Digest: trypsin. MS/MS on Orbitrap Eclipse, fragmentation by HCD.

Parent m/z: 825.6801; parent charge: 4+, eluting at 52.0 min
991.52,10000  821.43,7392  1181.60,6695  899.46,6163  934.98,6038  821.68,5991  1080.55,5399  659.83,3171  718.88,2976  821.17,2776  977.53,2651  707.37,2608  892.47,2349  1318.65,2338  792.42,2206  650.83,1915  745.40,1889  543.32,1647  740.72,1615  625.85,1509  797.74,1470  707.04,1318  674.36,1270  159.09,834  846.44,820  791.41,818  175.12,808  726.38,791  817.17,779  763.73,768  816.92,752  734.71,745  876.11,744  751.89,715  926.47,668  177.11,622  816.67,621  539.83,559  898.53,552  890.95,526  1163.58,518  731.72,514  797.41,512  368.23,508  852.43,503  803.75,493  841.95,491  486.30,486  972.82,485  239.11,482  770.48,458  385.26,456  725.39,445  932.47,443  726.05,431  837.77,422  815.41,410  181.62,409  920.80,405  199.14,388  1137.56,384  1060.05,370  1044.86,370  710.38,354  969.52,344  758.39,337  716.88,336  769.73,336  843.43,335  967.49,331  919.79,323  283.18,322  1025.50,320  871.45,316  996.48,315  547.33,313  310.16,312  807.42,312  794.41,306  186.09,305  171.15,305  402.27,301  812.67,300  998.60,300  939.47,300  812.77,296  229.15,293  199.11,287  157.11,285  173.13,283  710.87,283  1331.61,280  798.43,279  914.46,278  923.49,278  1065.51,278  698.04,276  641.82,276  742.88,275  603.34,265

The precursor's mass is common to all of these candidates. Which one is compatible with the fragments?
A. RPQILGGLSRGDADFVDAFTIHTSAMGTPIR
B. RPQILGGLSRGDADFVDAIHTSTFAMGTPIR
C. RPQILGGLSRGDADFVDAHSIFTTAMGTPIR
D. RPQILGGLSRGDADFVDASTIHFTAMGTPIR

Pick B, RPQILGGLSRGDADFVDAIHTSTFAMGTPIR. Matched fragment ions of the b and y series: 19 for A, 29 for B, 20 for C and 21 for D.

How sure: very high, 99%
Explained peaks: {"b19 2+": 991.52, "precursor-NH3 4+": 821.43, "y11": 1181.60, "b17 2+": 899.46, "b18 2+": 934.98, "precursor-NH3 4+ iso1": 821.68, "y10": 1080.55, "y12 2+": 659.83, "b14 2+": 718.88, "precursor-H2O 4+": 821.17, "y13-H2O 2+": 707.37, "y8": 892.47, "y12": 1318.65, "b15 2+": 792.42, "y12-H2O 2+": 650.83, "y7": 745.40, "y5": 543.32, "b21 3+": 740.72, "b12 2+": 625.85, "b20 3+": 707.04, "y6": 674.36, "y1": 175.12, "b25 3+": 876.11, "y14 2+": 751.89, "b18-NH3 2+": 926.47, "b10 2+": 539.83, "b17-NH3 2+": 890.95, "y11-H2O": 1163.58, "y3-NH3": 368.23, "b24 3+": 852.43, "b16 2+": 841.95, "y4": 486.30, "int HT": 239.11, "y3": 385.26, "y17 2+": 932.47, "b20 2+": 1060.05, "b22 3+": 769.73, "b26 3+": 919.79, "y19 2+": 1025.50, "int TP": 199.11, "y1-H2O": 157.11, "y14-H2O 2+": 742.88}